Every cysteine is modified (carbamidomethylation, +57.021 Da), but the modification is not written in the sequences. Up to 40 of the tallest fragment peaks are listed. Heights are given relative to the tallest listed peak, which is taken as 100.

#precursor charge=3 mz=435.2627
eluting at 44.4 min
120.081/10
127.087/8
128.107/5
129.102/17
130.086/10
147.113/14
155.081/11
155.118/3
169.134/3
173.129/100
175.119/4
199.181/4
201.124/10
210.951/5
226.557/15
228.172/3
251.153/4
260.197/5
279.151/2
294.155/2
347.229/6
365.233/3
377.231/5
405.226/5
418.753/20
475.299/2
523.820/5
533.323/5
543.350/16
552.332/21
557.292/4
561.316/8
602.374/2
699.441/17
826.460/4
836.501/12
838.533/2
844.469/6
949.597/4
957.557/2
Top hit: TVGPLHGVPVSIK, 99%
Elemental formula: C60H102N16O16 | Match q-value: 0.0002 | From protein: amidase (FOMPIDRAFT_130741, S8EQX9) | Location: 119-131 | Observed mass: 1302.766 Da | Residues the ladder does not order: T1-V2, G7-V8, P9-V10
Peak labels: y_1 = 147.11 | y_2 = 260.20 | y_3 = 347.23 | y_5 = 543.35 | y_7 = 699.44 | y_8 = 836.50 | y_8^2+ = 418.75 | y_9^2+ = 475.30 | y_10^2+ = 523.82 | y_11^2+ = 552.33 | b_2 = 201.12 | b_10 = 957.56 | y_1-H2O = 129.10 | y_1-NH3 = 130.09 | a_2 = 173.13 | internal GP-CO = 127.09 | internal GP = 155.08 | internal HGV = 294.16 | internal GPLH = 405.23

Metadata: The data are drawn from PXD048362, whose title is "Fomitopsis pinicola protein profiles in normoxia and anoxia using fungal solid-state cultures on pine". Organism of origin: Fomitopsis pinicola. Digestion of the proteins employed trypsin. Acquisition was done on Orbitrap Exploris 480.